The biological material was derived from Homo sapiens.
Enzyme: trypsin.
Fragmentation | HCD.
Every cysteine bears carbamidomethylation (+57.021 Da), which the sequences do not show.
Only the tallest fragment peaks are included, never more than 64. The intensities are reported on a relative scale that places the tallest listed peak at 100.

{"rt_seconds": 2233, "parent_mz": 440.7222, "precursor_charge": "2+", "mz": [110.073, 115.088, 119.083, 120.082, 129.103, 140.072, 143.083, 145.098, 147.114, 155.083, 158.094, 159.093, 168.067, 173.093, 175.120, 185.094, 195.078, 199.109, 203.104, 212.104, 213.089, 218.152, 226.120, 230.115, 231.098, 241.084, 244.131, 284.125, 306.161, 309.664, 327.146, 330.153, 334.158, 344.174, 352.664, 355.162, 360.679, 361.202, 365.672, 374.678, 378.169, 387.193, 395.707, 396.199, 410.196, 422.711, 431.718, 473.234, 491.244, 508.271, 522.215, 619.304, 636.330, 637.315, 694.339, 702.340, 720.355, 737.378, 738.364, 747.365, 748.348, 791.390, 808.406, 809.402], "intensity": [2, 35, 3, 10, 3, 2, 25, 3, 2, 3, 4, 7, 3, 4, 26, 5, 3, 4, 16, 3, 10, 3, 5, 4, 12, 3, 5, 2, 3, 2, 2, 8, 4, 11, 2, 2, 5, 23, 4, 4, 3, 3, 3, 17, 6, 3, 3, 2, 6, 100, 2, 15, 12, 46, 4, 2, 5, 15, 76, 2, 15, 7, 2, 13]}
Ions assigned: 175.120 [y1 +R], 361.202 [y2 +W], 508.271 [y3 +F], 637.315 [y4 +Q[+0.9840]], 738.364 [y5 +T], 809.402 [y6 +A], 143.083 [b2 +AA], 244.131 [b3 +T], 158.094 [y1-17], 344.174 [y2-17], 491.244 [y3-17], 619.304 [y4-18], 720.355 [y5-18], 360.679 [y5-18(2+)], 791.390 [y6-18], 396.199 [y6-18(2+)], 226.120 [b3-18], 355.162 [b4-18], 115.088 [a2], 431.718 [precursor-18(2+)], 145.098 [int AT-28], 155.083 [int AT-18], 173.093 [int AT], 203.104 [int TQ[+0.9840]-28], 213.089 [int TQ[+0.9840]-18], 231.098 [int TQ[+0.9840]], 306.161 [int FW-28], 334.158 [int FW], 378.169 [int TQ[+0.9840]F], 120.082 [Imm-F], 159.093 [Imm-W]
First choice: AATQ[+0.9840]FWR 99%
Molecular formula: C41H57N11O11
Precursor mass error: +6.7 ppm
Backbone bonds with an ion: 6 of 6
Protein match: Protein disulfide-isomerase A4 (PDIA4, P13667)
Location: 429-435
Order not fixed by the main ion series: none